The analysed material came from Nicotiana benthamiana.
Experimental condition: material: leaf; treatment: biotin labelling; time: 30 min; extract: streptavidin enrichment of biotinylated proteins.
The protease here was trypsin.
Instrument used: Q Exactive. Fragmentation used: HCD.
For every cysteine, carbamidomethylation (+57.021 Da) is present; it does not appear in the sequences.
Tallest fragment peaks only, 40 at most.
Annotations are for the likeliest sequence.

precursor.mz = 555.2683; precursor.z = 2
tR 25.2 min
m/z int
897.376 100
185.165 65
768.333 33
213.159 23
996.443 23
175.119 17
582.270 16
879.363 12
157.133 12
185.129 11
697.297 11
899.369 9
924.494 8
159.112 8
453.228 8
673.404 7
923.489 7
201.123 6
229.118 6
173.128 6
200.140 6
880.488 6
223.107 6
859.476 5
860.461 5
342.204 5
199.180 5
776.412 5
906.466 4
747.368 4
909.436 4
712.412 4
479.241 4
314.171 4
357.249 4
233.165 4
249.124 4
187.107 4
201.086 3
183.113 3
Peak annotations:
175.12,y1
185.17,a2
201.09,internal EA
201.12,internal VE-CO
213.16,b2
229.12,internal VE
342.20,b3
453.23,y3
582.27,y4
697.30,y5
768.33,y6
879.36,y7-H2O
897.38,y7
996.44,y8
Assignment: IVEADEFMR
Probability: 99%
Could also be: none found
Modified residues: none; Elemental formula: C48H76N12O16S; Error: -0.2 ppm; Share of listed intensity explained: 69%; Cleavages seen: 7 of 8; Observed mass: 1108.522 Da; Order not shown by the fragments: F7-M8